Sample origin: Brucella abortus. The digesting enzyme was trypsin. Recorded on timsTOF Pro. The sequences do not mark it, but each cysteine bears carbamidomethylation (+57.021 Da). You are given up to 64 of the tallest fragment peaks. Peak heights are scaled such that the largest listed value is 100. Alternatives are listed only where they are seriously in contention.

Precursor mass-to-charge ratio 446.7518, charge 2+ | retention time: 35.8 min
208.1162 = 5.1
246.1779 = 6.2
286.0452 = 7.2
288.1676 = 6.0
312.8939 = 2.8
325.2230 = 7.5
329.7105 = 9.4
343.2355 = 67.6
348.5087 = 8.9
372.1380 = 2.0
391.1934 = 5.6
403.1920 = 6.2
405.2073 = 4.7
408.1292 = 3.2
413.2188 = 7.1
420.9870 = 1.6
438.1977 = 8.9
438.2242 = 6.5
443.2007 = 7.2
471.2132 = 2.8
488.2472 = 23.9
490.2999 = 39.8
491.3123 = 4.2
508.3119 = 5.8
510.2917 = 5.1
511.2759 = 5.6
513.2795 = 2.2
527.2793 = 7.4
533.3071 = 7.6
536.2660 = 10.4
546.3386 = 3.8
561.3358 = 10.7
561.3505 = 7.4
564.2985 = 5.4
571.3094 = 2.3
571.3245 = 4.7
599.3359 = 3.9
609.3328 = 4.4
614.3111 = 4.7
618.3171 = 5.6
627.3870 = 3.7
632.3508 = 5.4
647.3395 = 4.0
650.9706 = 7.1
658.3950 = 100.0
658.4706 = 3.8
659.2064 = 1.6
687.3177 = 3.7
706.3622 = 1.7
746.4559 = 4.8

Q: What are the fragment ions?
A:
- y6, 658.3950
- y3, 343.2355
- y4, 490.2999
- y5, 561.3358
- y3-H2O, 325.2230
- PAFP internal, 413.2188
- y2, 246.1779
- b4, 403.1920

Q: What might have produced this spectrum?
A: SFPAFPVK (very high)

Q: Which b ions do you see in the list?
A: b4.

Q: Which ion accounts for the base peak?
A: You are looking at y6 at m/z 658.3950, which corresponds to the last 6 residues (PAFPVK), charge 1+.

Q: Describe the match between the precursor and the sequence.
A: The theoretical value, m/z 446.7500, yields a relative error of +4.0 ppm.

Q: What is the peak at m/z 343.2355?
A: Peak at m/z 343.2355, assigned y3: the last 3 residues (PVK), charge 1+.